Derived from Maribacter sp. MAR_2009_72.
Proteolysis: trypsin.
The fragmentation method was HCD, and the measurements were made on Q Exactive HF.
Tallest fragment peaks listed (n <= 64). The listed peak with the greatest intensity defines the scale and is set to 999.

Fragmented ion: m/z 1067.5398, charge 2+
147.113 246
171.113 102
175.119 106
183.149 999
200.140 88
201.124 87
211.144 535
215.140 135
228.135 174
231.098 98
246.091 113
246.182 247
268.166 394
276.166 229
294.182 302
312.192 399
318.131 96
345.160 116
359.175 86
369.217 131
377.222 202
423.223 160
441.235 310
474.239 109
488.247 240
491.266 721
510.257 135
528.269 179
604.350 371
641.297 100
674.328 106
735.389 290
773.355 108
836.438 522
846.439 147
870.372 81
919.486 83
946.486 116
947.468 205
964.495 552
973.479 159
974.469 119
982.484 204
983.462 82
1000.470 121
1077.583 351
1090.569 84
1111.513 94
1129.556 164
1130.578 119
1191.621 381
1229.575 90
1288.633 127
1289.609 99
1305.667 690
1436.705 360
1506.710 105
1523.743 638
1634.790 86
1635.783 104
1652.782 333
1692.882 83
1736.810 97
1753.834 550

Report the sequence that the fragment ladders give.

A neutral mass of 2133.065 Da follows from the precursor at m/z 1067.5398 with charge 2+.

From the C-terminus, the y series, with water plus one proton (19.018) as its origin:
y1 147.113: +128.095 = K
y2 246.182: +99.069 = V
y3 377.222: +131.040 = M
y4 491.266: +114.044 = N
y5 604.350: +113.084 = L/I
y6 735.389: +131.039 = M
y7 836.438: +101.049 = T
y8 964.495: +128.057 = Q
y9 1077.583: +113.088 = L/I
y10 1191.621: +114.038 = N
y11 1305.667: +114.046 = N
y12 1436.705: +131.038 = M
y13 1523.743: +87.038 = S
y14 1652.782: +129.039 = E
y15 1753.834: +101.052 = T
From the last y ion to the intact peptide (MH+): 380.24 = an unread stretch

The b series is read from the N-terminus and starts from a proton (1.007):
b2 171.113: +170.106 = a gap that may be A + V, or G + L/I (this step gives no order)
b3 268.166: +97.053 = P

Joining the ladders at b 268.166 and y 1753.834: 113.08 = L/I

Partial sequence: <170.106>PLTESMNNLQTMLNMVK. Leu and Ile weigh the same, so both are written L.

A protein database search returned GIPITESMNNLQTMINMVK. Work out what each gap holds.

Gap 170.106 -> GI (170.106)
Whole peptide: calculated 2133.063 Da, measured 2133.065.

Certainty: 99%
Peak labels: y1 at 147.113; b2 at 171.113; internal IP-CO at 183.149; internal NL-CO at 200.140; internal IP at 211.144; internal IT at 215.140; internal NL at 228.135; internal TE at 231.098; internal MN at 246.091; y2 at 246.182; b3 at 268.166; internal PIT-H2O at 294.182; internal PIT at 312.192; internal TES at 318.131; internal NMV at 345.160; internal MIN at 359.175; y3 at 377.222; internal PITE at 441.235; y4-NH3 at 474.239; y4 at 491.266; internal PITES at 528.269; y5 at 604.350; y6 at 735.389; y7 at 836.438; y8-H2O at 946.486; y8-NH3 at 947.468; y8 at 964.495; y17-H2O 2+ at 973.479; y17 2+ at 982.484; y9 at 1077.583; y10 at 1191.621; y11-NH3 at 1288.633; y11 at 1305.667; y12 at 1436.705; y13-NH3 at 1506.710; y13 at 1523.743; y14 at 1652.782; y15-NH3 at 1736.810; y15 at 1753.834